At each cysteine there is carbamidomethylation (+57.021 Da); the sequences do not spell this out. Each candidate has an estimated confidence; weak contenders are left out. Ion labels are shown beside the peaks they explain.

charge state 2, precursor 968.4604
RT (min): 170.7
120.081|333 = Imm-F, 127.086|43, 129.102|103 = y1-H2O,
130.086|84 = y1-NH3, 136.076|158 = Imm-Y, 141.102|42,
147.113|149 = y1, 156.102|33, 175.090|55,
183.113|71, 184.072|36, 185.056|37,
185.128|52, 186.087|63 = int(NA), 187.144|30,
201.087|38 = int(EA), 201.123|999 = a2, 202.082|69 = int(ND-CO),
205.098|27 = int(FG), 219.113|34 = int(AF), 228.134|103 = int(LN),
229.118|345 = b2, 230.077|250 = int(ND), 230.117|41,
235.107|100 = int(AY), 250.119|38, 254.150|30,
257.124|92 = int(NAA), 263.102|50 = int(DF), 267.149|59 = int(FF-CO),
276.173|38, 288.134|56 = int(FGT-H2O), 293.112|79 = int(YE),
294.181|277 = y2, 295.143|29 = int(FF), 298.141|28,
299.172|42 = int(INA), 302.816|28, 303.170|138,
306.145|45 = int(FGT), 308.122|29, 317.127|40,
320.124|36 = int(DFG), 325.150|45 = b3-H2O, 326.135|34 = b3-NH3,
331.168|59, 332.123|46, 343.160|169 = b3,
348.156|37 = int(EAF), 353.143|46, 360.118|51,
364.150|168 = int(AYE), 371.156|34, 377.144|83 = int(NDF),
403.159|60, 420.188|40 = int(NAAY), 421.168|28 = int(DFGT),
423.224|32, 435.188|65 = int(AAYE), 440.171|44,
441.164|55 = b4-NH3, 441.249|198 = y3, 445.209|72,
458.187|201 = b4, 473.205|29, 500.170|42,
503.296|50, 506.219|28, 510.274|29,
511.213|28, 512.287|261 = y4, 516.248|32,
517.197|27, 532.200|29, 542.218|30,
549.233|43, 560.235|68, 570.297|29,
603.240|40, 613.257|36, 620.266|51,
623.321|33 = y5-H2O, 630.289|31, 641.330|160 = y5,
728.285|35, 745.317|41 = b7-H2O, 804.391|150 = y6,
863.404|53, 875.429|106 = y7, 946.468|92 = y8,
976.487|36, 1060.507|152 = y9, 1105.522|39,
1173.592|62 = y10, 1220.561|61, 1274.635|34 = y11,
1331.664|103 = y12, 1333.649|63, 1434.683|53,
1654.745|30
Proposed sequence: DLNDFGTINAAYEAFFK (99%)
Chemical formula: C90H126N20O28
Calculated mass: 1934.9050 Da
Precursor mass error: +0.6 ppm
Backbone bonds with an ion: 15 of 16
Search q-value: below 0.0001
Observed mass: 1934.906 Da

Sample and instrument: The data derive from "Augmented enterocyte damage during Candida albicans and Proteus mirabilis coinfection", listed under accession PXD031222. Organisms in this study: Candida albicans and Proteus mirabilis HI4320. Experimental condition: strain: HI4320; medium: KBM cell culture medium; treatment: none (unconditioned medium); time: 5 h. The peptides result from digestion with trypsin. Instrument = Q Exactive HF.